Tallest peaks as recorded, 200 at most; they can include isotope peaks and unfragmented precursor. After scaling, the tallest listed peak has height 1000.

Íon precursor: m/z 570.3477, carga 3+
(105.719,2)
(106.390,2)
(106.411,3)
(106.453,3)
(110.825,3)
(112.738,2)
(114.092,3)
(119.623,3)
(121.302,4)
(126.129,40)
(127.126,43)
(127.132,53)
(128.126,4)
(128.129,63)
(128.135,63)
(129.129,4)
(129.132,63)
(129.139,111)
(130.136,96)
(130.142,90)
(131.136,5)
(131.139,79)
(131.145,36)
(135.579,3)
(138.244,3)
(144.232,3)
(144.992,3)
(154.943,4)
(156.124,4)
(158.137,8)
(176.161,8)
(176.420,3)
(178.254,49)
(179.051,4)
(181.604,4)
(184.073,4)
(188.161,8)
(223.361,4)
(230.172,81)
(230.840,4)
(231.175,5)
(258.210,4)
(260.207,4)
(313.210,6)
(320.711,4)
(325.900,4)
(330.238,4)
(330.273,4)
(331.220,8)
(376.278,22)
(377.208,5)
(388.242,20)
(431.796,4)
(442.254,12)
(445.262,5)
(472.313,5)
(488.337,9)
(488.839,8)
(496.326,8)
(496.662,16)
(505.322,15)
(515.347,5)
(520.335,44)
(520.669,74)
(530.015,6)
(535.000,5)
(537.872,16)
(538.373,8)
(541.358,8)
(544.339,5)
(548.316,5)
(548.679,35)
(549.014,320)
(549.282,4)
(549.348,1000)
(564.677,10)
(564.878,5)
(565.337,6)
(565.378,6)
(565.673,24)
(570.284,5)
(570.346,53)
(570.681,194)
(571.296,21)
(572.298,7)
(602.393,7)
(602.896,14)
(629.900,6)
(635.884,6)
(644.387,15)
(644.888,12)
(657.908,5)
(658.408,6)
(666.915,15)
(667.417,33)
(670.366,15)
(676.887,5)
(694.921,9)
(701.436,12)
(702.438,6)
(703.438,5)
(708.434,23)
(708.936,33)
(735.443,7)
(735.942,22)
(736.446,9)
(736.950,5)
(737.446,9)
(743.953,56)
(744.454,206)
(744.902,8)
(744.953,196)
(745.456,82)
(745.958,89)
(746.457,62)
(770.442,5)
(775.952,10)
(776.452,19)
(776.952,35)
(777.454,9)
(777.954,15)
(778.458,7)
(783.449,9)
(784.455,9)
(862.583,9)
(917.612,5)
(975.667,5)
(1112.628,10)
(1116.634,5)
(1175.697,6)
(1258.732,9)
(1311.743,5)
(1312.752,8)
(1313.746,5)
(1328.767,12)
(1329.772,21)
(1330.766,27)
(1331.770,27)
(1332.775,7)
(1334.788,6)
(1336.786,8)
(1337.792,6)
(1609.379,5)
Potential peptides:
* (+229.16)-M(+15.99)EEVIK(+229.16)EK(+229.16) (90%)
Elemental formula: C67[13C]12H136N13[15N]3O22S; Theoretical neutral mass: 1708.0049 Da; Error: +9.5 ppm; Matched intensity: 25%; Cleavages seen: 7 of 7; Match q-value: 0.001; Protein match: Tryptophanase (tnaA, Q24Q61); Species: Desulfitobacterium hafniense; Precursor neutral mass: 1708.021 Da; Residues the ladder does not order: none
Fragment annotation: 126.129 is tag reporter; 127.126 is tag reporter; 127.132 is tag reporter; 128.126 is tag reporter; 128.129 is tag reporter; 128.135 is tag reporter; 129.129 is tag reporter; 129.132 is tag reporter; 129.139 is tag reporter; 130.136 is tag reporter; 130.142 is tag reporter; 131.136 is tag reporter; 131.139 is tag reporter; 131.145 is tag reporter; 230.172 is intact tag; 231.175 is intact tag M+1; 376.278 is y1; 377.208 is b1; 431.796 is y3^2+; 488.337 is y4^2+; 488.839 is y4^2+ M+1; 505.322 is y2; 537.872 is y5^2+; 538.373 is y5^2+ M+1; 564.677 is p-NH3^3+; 570.346 is p^3+; 571.296 is b3-CH4SO; 572.298 is b3-CH4SO M+1; 602.393 is y6^2+; 657.908 is y7-H2O^2+; 658.408 is y7-NH3^2+; 666.915 is y7^2+; 783.449 is b5-CH4SO; 784.455 is b5-CH4SO M+1; 862.583 is y3; 975.667 is y4

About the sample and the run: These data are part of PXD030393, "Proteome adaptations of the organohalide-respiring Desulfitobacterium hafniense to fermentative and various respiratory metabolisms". The sample comes from Desulfitobacterium hafniense DCB-2. Recorded for this sample: strain: DCB-2; material: cells; extract: OFF-Gel peptide fraction; fraction: 03. Proteins were proteolysed with trypsin. Instrument: Orbitrap Fusion Lumos (fragmentation by HCD).